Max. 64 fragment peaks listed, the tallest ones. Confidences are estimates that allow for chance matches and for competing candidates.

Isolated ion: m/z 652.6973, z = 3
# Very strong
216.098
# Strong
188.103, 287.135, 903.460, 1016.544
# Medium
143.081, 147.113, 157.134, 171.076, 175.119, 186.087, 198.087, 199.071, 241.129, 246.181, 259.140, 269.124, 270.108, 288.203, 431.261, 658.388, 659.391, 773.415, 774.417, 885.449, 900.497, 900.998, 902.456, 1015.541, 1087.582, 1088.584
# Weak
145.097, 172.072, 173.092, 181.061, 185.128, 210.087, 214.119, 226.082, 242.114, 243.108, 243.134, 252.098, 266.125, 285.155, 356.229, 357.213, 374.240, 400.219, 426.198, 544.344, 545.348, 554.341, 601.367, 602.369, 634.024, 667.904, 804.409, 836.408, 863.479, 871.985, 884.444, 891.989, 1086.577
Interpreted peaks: y1 (175.119) | y9++ (554.341) | y11++ (667.904) | y15++ (871.985) | y16++ (900.497) | b2 (214.119) | y11-NH3++ (659.391) | y15-NH3++ (863.479) | y16-NH3++ (891.989) | y16++ 13C (900.998)
Suggested sequence: [Carbamidomethyl]-VGGSTYQVPVEVRPVRR - 0.35
Neutral mass: 1955.070 Da

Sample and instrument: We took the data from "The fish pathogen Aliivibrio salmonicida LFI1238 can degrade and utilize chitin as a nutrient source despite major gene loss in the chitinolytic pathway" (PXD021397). The sample is from Aliivibrio salmonicida LFI1238. Sample details: strain: LFI1238; medium: minimal medium with 1% beta-chitin as sole carbon source; time: mid-exponential phase. Digestion was done with trypsin. Acquired on Q Exactive with HCD.